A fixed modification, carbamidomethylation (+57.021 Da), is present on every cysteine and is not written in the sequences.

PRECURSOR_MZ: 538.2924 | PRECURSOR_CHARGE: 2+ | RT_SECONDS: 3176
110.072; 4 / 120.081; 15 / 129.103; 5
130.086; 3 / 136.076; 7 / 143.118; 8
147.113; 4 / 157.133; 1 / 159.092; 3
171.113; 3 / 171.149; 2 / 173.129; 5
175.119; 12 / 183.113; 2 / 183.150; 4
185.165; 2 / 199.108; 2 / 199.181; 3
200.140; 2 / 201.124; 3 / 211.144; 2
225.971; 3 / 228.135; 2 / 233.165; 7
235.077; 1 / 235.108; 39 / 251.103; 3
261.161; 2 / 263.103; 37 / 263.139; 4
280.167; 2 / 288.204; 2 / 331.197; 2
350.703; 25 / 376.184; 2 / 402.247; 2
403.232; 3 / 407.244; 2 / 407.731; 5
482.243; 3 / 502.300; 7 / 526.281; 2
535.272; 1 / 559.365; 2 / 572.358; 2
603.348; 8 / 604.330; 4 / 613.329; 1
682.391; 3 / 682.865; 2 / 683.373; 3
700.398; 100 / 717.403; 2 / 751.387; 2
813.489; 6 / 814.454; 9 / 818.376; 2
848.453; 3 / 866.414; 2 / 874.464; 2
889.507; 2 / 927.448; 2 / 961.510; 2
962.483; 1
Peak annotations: 175.12 (y1) | 403.23 (y3) | 502.30 (y4) | 603.35 (y5) | 700.40 (y6) | 350.70 (y6++) | 813.49 (y7) | 407.24 (y7++) | 263.10 (b2) | 376.18 (b3) | 682.39 (y6-H2O) | 683.37 (y6-NH3) | 235.11 (a2) | 171.11 (internal PT-CO) | 173.13 (internal TV-CO) | 183.11 (internal TV-H2O) | 183.15 (internal IP-CO) | 199.11 (internal PT) | 201.12 (internal TV) | 211.14 (internal IP) | 233.17 (internal FI-CO) | 261.16 (internal FI) | 120.08 (imm F)
Call: DFIPTVLDR (prob. 99%)
Modified residues: none; Molecular formula: C49H78N12O15; Monoisotopic mass: 1074.5710 Da; Precursor mass error: -0.7 ppm; Explained intensity: 72%; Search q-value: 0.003; Measured neutral mass: 1074.570 Da; Residues the ladder does not order: D1-F2, L7-D8

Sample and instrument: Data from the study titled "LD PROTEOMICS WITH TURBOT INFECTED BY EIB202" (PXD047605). The sample material stems from Scophthalmus maximus. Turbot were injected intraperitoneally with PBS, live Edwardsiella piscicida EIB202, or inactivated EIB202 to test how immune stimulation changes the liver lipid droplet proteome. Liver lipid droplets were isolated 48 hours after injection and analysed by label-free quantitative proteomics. The sample: material: liver lipid droplets; time: 48 hours post-injection; treatment: PBS injection (control). Enzyme: trypsin. These are HCD spectra acquired on Q Exactive HF.